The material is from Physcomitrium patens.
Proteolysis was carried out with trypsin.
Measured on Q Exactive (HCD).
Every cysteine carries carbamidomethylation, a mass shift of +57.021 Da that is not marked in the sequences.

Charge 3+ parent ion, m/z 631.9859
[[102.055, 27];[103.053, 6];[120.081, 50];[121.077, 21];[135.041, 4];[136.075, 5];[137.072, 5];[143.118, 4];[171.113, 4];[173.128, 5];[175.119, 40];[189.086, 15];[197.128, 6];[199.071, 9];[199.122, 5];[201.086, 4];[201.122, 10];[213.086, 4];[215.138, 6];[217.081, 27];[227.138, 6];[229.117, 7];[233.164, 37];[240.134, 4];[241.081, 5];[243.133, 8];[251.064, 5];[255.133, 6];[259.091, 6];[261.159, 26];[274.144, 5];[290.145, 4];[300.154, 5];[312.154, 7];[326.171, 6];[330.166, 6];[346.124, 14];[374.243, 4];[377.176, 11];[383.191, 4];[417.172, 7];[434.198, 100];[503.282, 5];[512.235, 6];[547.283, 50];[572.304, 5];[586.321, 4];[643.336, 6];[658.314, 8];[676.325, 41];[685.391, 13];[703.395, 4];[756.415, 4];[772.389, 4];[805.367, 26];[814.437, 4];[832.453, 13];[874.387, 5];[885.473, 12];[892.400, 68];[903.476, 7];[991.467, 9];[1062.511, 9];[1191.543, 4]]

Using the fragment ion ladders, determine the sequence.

From precursor m/z 631.9859 and charge 3+, the neutral mass comes to 1892.936 Da.

y series, C-terminal end first, starting from the mass of water plus a proton (19.018):
y1 175.119: +156.101 = R
y2 290.145: +115.026 = D
y3 377.176: +87.031 = S
y4 434.198: +57.022 = G
y5 547.283: +113.085 = L/I
y6 676.325: +129.042 = E
y7 805.367: +129.042 = E
y8 892.400: +87.033 = S
y9 991.467: +99.067 = V
y10 1062.511: +71.044 = A
y11 1191.543: +129.032 = E
How far from the last y ion to MH+? 702.40 = an open gap

Beginning at a proton (1.007), read the b ions from the N-terminus:
b2 261.159: +260.152 = a gap that fits F + L/I (order open)
b3 374.243: +113.084 = L/I
b4 503.282: +129.039 = E
b6 703.395: +200.113 = a gap that fits L/I + S, or T + V (order open)
b8 903.476: +200.081 = a gap that fits A + E (order open)

That gives <gap 260.152>LE<gap 200.113>EAVSEELGSDR; these steps do not settle the rest. Mass does not tell L from I, so L stands for either.

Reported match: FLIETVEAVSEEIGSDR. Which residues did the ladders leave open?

260.152 = FL (calculated 260.152)
200.113 = TV (calculated 200.116)
The whole peptide comes to 1892.937 Da, against 1892.936 measured.

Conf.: 99%
Fragment annotation: 102.055: Imm-E, 120.081: Imm-F, 143.118: internal-AV-CO, 171.113: internal-AV, 173.128: internal-TV-CO, 175.119: y1, 189.086: internal-SE-CO, 199.071: internal-SE-H2O, 201.086: internal-EA, 201.122: internal-TV, 215.138: internal-IE-CO, 217.081: internal-SE, 229.117: internal-VE, 233.164: a2, 241.081: internal-EE-H2O, 243.133: internal-IE, 259.091: internal-EE, 261.159: b2, 274.144: y5(2+), 290.145: y2, 300.154: internal-VEA, 312.154: internal-ETV-H2O, 330.166: internal-ETV, 346.124: internal-SEE, 374.243: b3, 377.176: y3, 417.172: y4-NH3, 434.198: y4, 503.282: b4, 547.283: y5, 586.321: b5-H2O, 658.314: y6-H2O, 676.325: y6, 685.391: b6-H2O, 703.395: b6, 805.367: y7, 814.437: b7-H2O, 874.387: y8-H2O, 885.473: b8-H2O, 892.400: y8, 903.476: b8, 991.467: y9, 1062.511: y10, 1191.543: y11